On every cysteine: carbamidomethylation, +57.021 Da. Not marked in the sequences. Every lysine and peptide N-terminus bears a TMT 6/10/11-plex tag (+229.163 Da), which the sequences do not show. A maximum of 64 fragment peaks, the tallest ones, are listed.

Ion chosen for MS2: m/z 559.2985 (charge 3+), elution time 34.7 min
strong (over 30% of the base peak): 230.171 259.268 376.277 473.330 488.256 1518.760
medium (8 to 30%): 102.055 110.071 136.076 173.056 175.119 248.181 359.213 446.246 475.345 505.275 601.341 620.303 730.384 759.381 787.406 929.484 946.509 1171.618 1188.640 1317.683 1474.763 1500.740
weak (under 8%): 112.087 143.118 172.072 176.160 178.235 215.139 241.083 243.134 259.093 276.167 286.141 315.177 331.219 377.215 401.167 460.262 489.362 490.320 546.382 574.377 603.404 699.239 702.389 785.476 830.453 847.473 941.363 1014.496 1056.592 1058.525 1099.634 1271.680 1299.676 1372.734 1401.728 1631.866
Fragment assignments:
175.119 → y1
276.167 → y2
377.215 → y3
505.275 → y4
620.303 → y5
946.509 → y8
1188.640 → y10
1317.683 → y11
359.213 → b1
488.256 → b2
601.341 → b3
730.384 → b4
787.406 → b5
1056.592 → b7
1171.618 → b8
1299.676 → b9
759.381 → y6-NH3
929.484 → y8-NH3
1058.525 → y9-NH3
331.219 → a1
460.262 → a2
702.389 → a4
1271.680 → a9
102.055 → imm E
112.087 → imm R-NH3
230.171 → whole tag
First choice: EELEGLRDQTTR
Match confidence: near certain
Modified residues: only the fixed ones
Elemental formula: C66[13C]4H119N20[15N]O26
Calculated monoisotopic mass: 1674.8740 Da
Precursor error: -0.2 ppm
Bonds covered: 10 of 11
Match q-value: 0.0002
Observed mass: 1674.874 Da
Stretches of unproven order: L6-R7

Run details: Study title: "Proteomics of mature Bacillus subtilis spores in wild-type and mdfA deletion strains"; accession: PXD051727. The analysed material came from Bacillus subtilis PY79. Sample conditions: strain: PY79; material: mature spores; extract: high pH reversed-phase peptide fraction; fraction: 1. Cleaved with trypsin. Run on Orbitrap Fusion.